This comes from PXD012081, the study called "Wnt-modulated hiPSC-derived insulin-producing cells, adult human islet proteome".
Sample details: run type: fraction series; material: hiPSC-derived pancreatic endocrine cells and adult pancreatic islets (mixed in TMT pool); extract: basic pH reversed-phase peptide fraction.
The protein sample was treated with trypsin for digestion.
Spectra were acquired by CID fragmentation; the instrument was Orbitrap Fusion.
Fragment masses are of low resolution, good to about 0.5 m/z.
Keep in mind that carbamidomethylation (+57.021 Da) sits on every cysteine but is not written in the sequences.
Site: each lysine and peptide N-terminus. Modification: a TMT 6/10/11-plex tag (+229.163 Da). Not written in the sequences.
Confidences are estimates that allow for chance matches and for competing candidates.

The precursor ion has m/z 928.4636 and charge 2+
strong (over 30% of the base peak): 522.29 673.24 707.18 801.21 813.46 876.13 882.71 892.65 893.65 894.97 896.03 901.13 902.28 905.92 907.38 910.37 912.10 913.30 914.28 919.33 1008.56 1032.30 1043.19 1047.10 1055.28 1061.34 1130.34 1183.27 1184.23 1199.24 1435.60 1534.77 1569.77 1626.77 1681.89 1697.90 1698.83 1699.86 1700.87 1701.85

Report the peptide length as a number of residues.
A total of 14 residues.

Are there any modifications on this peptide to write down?
Modifications to report: none.

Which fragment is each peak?
813.46 y7; 1055.28 y9; 1183.27 y10; 1569.77 y13; 673.24 b4; 801.21 b5; 1130.34 b8; 1435.60 b11; 1534.77 b12; 1681.89 b13; 919.33 parent-H2O(2+); 1184.23 y10 isotope

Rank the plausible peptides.
#1 GPCEQELSSFAVFR: secure, 99%

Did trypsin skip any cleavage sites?
No missed cleavages.

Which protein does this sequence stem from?
Histone-lysine N-methyltransferase 2D (KMT2D, O14686), residues 5140 to 5153.